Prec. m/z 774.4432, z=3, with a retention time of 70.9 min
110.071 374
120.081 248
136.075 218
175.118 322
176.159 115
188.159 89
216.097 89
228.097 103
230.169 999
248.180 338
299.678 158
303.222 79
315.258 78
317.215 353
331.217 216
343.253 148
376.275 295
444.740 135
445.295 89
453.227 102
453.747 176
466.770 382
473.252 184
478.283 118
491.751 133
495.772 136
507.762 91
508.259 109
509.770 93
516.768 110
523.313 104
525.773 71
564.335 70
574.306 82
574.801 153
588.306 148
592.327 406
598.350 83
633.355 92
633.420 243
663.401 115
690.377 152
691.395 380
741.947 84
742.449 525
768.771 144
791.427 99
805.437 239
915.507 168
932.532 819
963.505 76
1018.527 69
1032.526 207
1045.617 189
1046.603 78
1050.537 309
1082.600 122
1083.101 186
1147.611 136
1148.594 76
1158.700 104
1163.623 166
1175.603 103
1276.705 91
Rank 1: (tmt)-TFNVNTGSLLLPSDTK(tmt)R 99%
PTMs: a TMT 6/10/11-plex tag on the N-terminus and a TMT 6/10/11-plex tag on K16; Formula: C97[13C]8H175N25[15N]2O31; Calculated monoisotopic mass: 2320.3156 Da; Share of listed intensity explained: 55%; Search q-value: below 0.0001; Source protein: X-ray repair cross-complementing protein 6 (Xrcc6, P23475); Residues: 300-316; Residues whose order the peaks leave open: T6-G7, P12-D14, T15-K16
Interpreted peaks:
110.071 374 ?
120.081 248 F immonium
136.075 218 ?
175.118 322 y1
176.159 115 ?
188.159 89 ?
216.097 89 int. NT
228.097 103 ?
230.169 999 cleaved tag
248.180 338 ?
299.678 158 ?
303.222 79 a1
315.258 78 ?
317.215 353 y3^2+
331.217 216 b1
343.253 148 ?
376.275 295 ?
444.740 135 ?
445.295 89 ?
453.227 102 ?
453.747 176 ?
466.770 382 y6^2+
473.252 184 ?
478.283 118 b2
491.751 133 ?
495.772 136 ?
507.762 91 ?
508.259 109 ?
509.770 93 ?
516.768 110 ?
523.313 104 y7^2+
525.773 71 ?
564.335 70 a3
574.306 82 ?
574.801 153 ?
588.306 148 ?
592.327 406 b3
598.350 83 ?
633.355 92 ?
633.420 243 y3
663.401 115 a4
690.377 152 ?
691.395 380 b4
741.947 84 ?
742.449 525 ?
768.771 144 precursor-NH3^3+
791.427 99 ?
805.437 239 b5
915.507 168 y6-NH3
932.532 819 y6
963.505 76 b7
1018.527 69 ?
1032.526 207 b8-H2O
1045.617 189 y7
1046.603 78 ?
1050.537 309 b8
1082.600 122 ?
1083.101 186 ?
1147.611 136 ?
1148.594 76 ?
1158.700 104 y8
1163.623 166 b9
1175.603 103 ?
1276.705 91 b10

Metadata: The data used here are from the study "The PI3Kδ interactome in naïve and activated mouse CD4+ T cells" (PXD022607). In terms of species, the sample is from Mus musculus. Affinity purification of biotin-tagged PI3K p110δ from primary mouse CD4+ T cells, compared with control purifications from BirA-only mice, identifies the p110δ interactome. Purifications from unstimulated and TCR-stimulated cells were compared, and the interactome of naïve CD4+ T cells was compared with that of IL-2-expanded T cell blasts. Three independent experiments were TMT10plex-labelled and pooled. Protease for the digest: trypsin. How were the spectra acquired? On Q Exactive Plus, using HCD.